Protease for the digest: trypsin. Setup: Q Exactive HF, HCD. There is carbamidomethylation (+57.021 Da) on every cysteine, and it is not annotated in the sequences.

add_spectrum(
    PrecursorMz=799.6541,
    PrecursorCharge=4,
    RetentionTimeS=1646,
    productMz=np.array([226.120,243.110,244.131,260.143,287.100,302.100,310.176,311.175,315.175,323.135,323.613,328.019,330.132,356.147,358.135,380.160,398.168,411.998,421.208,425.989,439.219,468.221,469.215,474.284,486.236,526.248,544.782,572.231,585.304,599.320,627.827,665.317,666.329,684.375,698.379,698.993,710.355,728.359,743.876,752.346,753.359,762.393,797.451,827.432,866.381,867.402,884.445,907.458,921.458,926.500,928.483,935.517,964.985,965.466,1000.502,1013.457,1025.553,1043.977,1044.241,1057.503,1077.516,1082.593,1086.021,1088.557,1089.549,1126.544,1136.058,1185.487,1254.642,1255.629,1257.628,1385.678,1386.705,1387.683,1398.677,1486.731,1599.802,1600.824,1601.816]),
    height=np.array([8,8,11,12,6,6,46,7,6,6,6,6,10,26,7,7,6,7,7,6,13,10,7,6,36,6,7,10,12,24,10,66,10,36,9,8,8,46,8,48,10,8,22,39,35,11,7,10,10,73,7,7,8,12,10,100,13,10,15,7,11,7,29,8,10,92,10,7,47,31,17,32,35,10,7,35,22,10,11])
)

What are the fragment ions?
y(2) 310.176
y(3) 439.219
y(5) 665.317
y(6) 752.346
y(7) 866.381
y(8) 1013.457
y(9) 1126.544
y(10) 1254.642
y(10) 2+ 627.827
y(11) 1385.678
y(12) 1486.731
y(12) 2+ 743.876
y(13) 1599.802
y(15) 2+ 907.458
y(16) 2+ 964.985
y(17) 2+ 1000.502
y(18) 2+ 1057.503
y(19) 2+ 1086.021
b(7) 684.375
b(8) 797.451
b(9) 926.500
b(10) 1025.553
b(11) 1082.593
y(3)-H2O 421.208
y(19)-NH3 2+ 1077.516
b(24)-NH3 2+ 1257.628
int GNA 243.110
int DK 244.131
int MK 260.143
int GND 287.100
int ADD 302.100
int DDV 330.132
int PEE 356.147
int GNAD 358.135

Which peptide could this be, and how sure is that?
VVGNDKALEVGNADDVLTMKIFNSPEEYK (very high)